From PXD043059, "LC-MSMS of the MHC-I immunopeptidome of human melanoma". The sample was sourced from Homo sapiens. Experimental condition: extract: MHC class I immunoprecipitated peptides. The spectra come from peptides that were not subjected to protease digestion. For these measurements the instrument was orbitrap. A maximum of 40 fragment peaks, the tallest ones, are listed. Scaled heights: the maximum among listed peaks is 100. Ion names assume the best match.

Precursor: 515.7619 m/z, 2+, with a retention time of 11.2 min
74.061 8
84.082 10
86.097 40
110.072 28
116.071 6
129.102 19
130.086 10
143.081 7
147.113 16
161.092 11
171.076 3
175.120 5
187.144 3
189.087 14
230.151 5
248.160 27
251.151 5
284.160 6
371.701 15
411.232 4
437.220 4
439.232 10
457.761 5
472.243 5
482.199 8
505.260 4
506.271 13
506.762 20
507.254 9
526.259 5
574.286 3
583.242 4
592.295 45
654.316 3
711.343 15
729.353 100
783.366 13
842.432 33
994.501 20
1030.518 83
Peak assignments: 74.06 is imm(T); 84.08 is imm(K-NH3); 86.10 is imm(L/I); 110.07 is imm(H); 129.10 is y1-H2O; 130.09 is y1-NH3; 147.11 is y1; 161.09 is a2; 171.08 is b2-H2O; 189.09 is b2; 230.15 is y2-H2O; 248.16 is y2; 251.15 is int. IH; 284.16 is b3-H2O; 411.23 is a4; 439.23 is b4; 472.24 is y8^2; 482.20 is int. HSQE; 505.26 is y4; 506.76 is precursor-H2O^2; 507.25 is precursor-NH3^2; 526.26 is b5; 574.29 is y5-H2O; 592.30 is y5; 654.32 is b6; 711.34 is y6-H2O; 729.35 is y6; 783.37 is b7; 842.43 is y7; 1030.52 is precursor
Shortlist:
  STIHSQETK 99%
Modified residues: none
Elemental formula: C42H71N13O17
Monoisotopic mass: 1029.5091 Da
Bond coverage: 8 of 8
Order not shown by the fragments: none